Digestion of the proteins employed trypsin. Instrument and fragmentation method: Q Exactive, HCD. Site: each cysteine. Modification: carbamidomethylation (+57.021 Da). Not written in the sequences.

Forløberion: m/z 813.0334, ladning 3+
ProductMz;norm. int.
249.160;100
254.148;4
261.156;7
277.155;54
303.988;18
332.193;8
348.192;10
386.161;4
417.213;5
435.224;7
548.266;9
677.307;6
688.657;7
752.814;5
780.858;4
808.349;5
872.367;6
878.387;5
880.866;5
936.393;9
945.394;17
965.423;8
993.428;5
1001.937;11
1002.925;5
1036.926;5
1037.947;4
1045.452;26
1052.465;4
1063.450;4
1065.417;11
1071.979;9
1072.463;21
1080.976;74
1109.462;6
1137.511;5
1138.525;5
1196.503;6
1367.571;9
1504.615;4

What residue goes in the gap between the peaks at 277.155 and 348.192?
For a gap of 71.037, the match is alanine (A), with residue mass 71.037.

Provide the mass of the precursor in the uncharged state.
It is 2436.078 Da, since (m/z − 1.00728) × 3 gives that value.

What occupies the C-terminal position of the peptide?
Residue: lysine (K).

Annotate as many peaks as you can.
- 249.160: a2
- 261.156: y2
- 277.155: b2
- 332.193: y3
- 348.192: b3
- 417.213: b4-H2O
- 435.224: b4
- 548.266: y5
- 677.307: y6
- 752.814: y15++
- 878.387: y8
- 880.866: y17++
- 945.394: y18++
- 965.423: y9
- 993.428: y19-NH3++
- 1001.937: y19++
- 1036.926: y20-NH3++
- 1045.452: y20++
- 1052.465: y10
- 1071.979: y21-H2O++
- 1072.463: y21-NH3++
- 1080.976: y21++
- 1109.462: y11
- 1137.511: y22++
- 1196.503: y12
- 1367.571: y14
- 1504.615: y15

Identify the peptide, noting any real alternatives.
YLASIEQQHGNSGSSNSESEANK
Probability correct: 0.99
Also possible: none

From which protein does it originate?
Nuclear pore complex protein Nup50 (NUP50, A0AAA9TU20), residues 297 to 319.

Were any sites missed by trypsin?
None present.

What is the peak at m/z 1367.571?
What appears at m/z 1367.571 is y14, namely the last 14 residues (GNSGSSNSESEANK), charge 1+.